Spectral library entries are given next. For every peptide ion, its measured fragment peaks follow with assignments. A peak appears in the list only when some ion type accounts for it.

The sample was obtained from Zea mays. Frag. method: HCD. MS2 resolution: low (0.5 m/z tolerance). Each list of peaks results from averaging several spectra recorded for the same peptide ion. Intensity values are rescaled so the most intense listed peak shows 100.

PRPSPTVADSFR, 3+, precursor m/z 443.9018
x=175.17 y=38 = y1
x=254.30 y=90 = b2
x=268.34 y=50 = b5(2+)
x=322.30 y=12 = y2
x=392.28 y=11 = y3-NH3
x=398.29 y=43 = y7(2+)
x=409.30 y=90 = y3
x=410.31 y=30 = y3 iso1
x=420.31 y=23 = b4-H2O
x=524.37 y=57 = y4
x=525.32 y=11 = y4 iso1
x=535.37 y=33 = b5
x=595.38 y=100 = y5
x=596.34 y=20 = y5 iso1
x=636.46 y=59 = b6
x=637.44 y=11 = b6 iso1
x=694.48 y=34 = y6
x=695.48 y=17 = y6 iso1
x=735.50 y=13 = b7
ID confidence: secure, 99%

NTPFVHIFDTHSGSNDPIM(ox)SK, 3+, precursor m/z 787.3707
x=147.13 y=25 = y1
x=188.14 y=35 = a2
x=216.17 y=29 = b2
x=234.21 y=26 = y2
x=313.20 y=29 = b3
x=381.26 y=35 = y3
x=591.46 y=100 = y5
x=592.37 y=20 = y5 iso1
x=683.65 y=24 = y18(3+)
x=706.51 y=24 = y6
x=715.88 y=45 = y19(3+)
x=749.73 y=34 = y20(3+)
x=776.54 y=21 = y14(2+)
x=803.52 y=22 = y7-NH3
x=901.60 y=42 = y16(2+)
x=964.54 y=28 = y9
x=1051.57 y=45 = y10
x=1052.62 y=34 = y10 iso1
x=1071.65 y=23 = b9
x=1072.89 y=27 = y19(2+)
x=1107.60 y=30 = b20(2+)
ID confidence: secure, 99%